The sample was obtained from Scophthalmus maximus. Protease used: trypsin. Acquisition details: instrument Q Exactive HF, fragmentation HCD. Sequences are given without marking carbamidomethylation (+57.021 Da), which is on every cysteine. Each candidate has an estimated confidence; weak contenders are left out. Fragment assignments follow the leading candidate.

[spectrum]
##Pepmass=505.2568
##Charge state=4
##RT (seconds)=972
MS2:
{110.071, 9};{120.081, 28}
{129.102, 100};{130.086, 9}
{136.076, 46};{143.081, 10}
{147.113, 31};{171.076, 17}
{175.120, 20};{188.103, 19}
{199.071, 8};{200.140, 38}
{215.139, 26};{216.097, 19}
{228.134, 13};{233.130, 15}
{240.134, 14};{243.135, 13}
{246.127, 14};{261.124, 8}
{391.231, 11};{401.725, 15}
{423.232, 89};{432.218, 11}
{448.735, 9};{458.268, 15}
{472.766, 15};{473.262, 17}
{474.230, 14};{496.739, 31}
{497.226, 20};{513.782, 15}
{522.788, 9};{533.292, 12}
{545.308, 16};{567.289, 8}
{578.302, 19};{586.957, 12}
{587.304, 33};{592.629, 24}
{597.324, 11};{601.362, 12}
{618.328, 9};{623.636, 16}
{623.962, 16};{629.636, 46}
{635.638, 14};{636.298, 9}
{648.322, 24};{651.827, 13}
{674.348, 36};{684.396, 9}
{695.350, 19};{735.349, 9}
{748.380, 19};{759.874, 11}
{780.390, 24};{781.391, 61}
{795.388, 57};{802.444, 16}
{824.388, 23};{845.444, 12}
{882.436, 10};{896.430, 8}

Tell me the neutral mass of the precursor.
Multiplying (m/z − 1.00728) by 4 gives a neutral mass of 2016.998 Da.

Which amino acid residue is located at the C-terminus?
Arginine, symbol R.

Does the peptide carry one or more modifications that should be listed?
No, none to report.

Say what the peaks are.
y1 +R: 175.120
y3 +QE: 432.218
y4 +L: 545.308
y5 +E: 674.348
y6 +K: 802.444
y6 2+: 401.725
y7 2+ +L: 458.268
y8 2+ +E: 522.788
y9 2+ +E: 587.304
y10 2+ +E: 651.827
y11 2+ +S: 695.350
y12 2+ +E: 759.874
y13 2+ +E: 824.388
y14 3+ +K: 592.629
y15 3+ +E: 635.638
b2 +LE: 243.135
y8-H2O 2+: 513.782
y9-H2O 2+: 578.302
a2: 215.139

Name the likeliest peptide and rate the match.
LEKEESEEELKELQER (good)

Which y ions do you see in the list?
y1, y3, y4, y5, y6, y7, y8, y9, y10, y11, y12, y13, y14 and y15.